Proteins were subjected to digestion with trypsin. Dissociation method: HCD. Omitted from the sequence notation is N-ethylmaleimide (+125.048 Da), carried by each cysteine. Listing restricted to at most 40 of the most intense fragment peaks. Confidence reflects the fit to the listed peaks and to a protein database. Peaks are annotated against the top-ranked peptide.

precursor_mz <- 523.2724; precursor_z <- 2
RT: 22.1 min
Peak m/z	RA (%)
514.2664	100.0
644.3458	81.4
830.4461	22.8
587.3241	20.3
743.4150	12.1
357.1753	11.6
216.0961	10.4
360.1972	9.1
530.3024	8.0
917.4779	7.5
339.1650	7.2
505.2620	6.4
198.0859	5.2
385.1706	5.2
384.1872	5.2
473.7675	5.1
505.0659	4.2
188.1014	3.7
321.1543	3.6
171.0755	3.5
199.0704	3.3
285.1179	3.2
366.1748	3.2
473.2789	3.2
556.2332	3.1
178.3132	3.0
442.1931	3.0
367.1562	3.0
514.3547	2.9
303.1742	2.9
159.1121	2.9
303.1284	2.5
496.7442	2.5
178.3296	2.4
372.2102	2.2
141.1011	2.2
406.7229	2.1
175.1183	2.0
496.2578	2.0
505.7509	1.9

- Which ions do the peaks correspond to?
  175.1183,y1 +R
303.1742,y3 +GA
360.1972,y4 +G
473.2789,y5 +L
530.3024,y6 +G
587.3241,y7 +G
644.3458,y8 +G
743.4150,y9 +V
372.2102,y9²⁺
830.4461,y10 +S
917.4779,y11 +S
216.0961,b2 +QS
303.1284,b3 +S
406.7229,y10-H2O²⁺
198.0859,b2-H2O
199.0704,b2-NH3
285.1179,b3-H2O
384.1872,b4-H2O
385.1706,b4-NH3
442.1931,b5-NH3
556.2332,b7-NH3
188.1014,a2
514.2664,precursor-H2O²⁺

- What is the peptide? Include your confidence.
  1. QSSVGGGLGGAR - 99%

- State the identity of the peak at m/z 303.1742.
  The ion at m/z 303.1742 is y3, corresponding to the last 3 residues (GAR), charge 1+.

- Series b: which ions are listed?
  b2 and b3.